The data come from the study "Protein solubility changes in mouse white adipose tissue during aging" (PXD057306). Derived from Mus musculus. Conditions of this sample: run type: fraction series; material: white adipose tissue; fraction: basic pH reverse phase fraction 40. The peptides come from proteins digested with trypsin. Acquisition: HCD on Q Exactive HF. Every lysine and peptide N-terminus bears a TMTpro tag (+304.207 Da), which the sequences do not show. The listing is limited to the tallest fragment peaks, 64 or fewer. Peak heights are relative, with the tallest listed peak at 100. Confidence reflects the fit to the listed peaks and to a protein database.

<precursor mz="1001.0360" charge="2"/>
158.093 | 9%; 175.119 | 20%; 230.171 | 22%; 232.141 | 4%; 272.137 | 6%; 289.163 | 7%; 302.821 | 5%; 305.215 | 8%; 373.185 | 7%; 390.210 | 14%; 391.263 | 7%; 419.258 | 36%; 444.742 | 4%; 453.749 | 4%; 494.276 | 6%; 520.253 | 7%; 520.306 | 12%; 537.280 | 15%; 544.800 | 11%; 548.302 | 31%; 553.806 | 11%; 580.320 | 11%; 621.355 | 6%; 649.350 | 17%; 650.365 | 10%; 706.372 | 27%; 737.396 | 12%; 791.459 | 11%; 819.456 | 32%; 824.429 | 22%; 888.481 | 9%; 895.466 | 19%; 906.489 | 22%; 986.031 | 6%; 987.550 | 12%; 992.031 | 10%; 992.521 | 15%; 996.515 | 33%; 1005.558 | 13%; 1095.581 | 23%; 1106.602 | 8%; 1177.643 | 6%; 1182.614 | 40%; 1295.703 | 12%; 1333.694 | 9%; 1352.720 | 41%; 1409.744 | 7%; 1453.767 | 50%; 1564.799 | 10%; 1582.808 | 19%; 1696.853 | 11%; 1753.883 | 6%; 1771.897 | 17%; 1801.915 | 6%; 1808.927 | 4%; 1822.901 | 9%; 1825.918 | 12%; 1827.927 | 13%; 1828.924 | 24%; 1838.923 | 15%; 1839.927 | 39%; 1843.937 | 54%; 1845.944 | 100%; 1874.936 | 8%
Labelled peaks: y1 175.12 | y2 232.14 | y3 289.16 | y4 390.21 | y5 537.28 | y6 650.37 | y7 737.40 | y8 824.43 | y9 895.47 | y10 996.52 | y11 1095.58 | y12 1182.61 | y13 1295.70 | y14 1352.72 | y15 1453.77 | y16 1582.81 | b1 419.26 | b2 548.30 | b3 649.35 | b4 706.37 | b5 819.46 | b6 906.49 | b7 1005.56 | b8 1106.60 | b9 1177.64 | y1-NH3 158.09 | y3-NH3 272.14 | y4-NH3 373.19 | y5-NH3 520.25 | y16-H2O 1564.80 | b6-H2O 888.48 | b7-H2O 987.55 | b11-H2O 1333.69 | b16-H2O 1808.93 | a1 391.26 | a2 520.31 | a3 621.36 | a5 791.46 | precursor-H2O²⁺ 992.03 | precursor-NH3²⁺ 992.52 | cleaved tag 305.22
Possible identities:
* NETGLSVTASSLFTGGR: 0.99
Molecular formula: C79[13C]7H142N22[15N]2O30; Error: +3.8 ppm; Intensity explained: 63%; Backbone bonds with an ion: 16 of 16; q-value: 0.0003; From protein: Hormone-sensitive lipase (Lipe, P54310); Location: 198-214; Measured neutral mass: 2000.057 Da; Order not fixed by the main ion series: none